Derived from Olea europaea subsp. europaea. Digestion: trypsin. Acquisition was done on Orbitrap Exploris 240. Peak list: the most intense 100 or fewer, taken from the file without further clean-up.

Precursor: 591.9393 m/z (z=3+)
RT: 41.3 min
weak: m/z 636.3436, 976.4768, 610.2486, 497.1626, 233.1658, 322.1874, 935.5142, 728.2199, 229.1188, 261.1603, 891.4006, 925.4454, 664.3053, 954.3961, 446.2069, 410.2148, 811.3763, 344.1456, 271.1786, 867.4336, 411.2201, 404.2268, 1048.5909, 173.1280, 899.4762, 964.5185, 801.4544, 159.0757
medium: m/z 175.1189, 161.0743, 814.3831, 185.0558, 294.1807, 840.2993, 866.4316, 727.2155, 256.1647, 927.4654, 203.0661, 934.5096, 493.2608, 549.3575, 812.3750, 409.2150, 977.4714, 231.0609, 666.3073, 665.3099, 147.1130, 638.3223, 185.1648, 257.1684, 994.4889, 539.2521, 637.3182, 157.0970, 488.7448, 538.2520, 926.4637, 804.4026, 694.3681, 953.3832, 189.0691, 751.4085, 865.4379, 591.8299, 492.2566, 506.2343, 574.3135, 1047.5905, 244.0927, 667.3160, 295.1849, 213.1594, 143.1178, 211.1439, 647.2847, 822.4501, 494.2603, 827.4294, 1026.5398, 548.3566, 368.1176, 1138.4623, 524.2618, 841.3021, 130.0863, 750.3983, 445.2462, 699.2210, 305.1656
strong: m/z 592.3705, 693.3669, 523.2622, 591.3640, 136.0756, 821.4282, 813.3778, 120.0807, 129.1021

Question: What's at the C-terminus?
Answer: Arginine, i.e. R.

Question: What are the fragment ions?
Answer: 120.0807 imm. F; 175.1189 y1; 203.0661 a2; 231.0609 b2; 322.1874 y2; 368.1176 internal DDH; 409.2150 y3; 410.2148 y3+i; 497.1626 internal EDDH; 506.2343 y4-NH3; 523.2622 y4; 524.2618 y4+i; 636.3436 y5; 693.3669 y6; 694.3681 y6+i; 699.2210 a6; 727.2155 b6; 728.2199 b6+i; 804.4026 y7-NH3; 821.4282 y7; 840.2993 b7; 841.3021 b7+i; 934.5096 y8; 935.5142 y8+i; 953.3832 b8; 1047.5905 y9; 1048.5909 y9+i; 1138.4623 b10

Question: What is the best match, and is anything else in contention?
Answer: DDEDDHLLQGINSFR 0.99

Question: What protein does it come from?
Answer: Uncharacterized GPI-anchored At3g06035-like (OLEA9_A107746, A0A8S0QJ93), residues 28 to 42; it is shared, with other genes numbering 1.

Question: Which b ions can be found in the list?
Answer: b2, b6, b7, b8 and b10.

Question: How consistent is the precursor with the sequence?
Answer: Using the theoretical m/z of 591.9395, one obtains an error of -0.3 ppm.